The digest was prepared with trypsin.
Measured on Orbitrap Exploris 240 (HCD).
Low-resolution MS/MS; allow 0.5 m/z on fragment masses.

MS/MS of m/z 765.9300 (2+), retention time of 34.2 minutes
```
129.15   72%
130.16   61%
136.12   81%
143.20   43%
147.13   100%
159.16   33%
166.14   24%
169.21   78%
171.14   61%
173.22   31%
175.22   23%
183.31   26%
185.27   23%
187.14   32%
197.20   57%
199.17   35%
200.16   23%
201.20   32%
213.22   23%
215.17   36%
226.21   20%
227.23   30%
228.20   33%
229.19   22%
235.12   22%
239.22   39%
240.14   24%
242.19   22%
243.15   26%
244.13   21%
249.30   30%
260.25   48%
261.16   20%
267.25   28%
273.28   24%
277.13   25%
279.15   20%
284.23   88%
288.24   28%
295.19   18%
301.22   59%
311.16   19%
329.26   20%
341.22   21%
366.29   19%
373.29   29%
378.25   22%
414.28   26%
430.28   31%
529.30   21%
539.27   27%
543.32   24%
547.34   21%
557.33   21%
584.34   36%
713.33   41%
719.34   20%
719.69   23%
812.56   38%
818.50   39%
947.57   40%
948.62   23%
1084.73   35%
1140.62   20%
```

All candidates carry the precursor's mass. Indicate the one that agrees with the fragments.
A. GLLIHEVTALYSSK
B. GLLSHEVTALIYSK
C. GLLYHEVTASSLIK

It's C: GLLYHEVTASSLIK. Matched fragment ions of the b and y series: 3 for A, 3 for B and 13 for C.

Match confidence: secure, 99%
Fragment assignments:
| m/z | ion |
|---|---|
| 129.15 | y(1)-H2O |
| 136.12 | imm. Y |
| 143.20 | a(2) |
| 147.13 | y(1) |
| 171.14 | b(2) |
| 242.19 | y(2)-H2O |
| 243.15 | y(2)-NH3 |
| 260.25 | y(2) |
| 267.25 | b(3)-NH3 |
| 284.23 | b(3) |
| 373.29 | y(3) |
| 529.30 | y(5)-H2O |
| 547.34 | y(5) |
| 584.34 | b(5) |
| 713.33 | b(6) |
| 719.34 | y(7) |
| 812.56 | b(7) |
| 818.50 | y(8) |
| 947.57 | y(9) |
| 948.62 | y(9) isotope |
| 1084.73 | y(10) |
| 1140.62 | b(11)-H2O |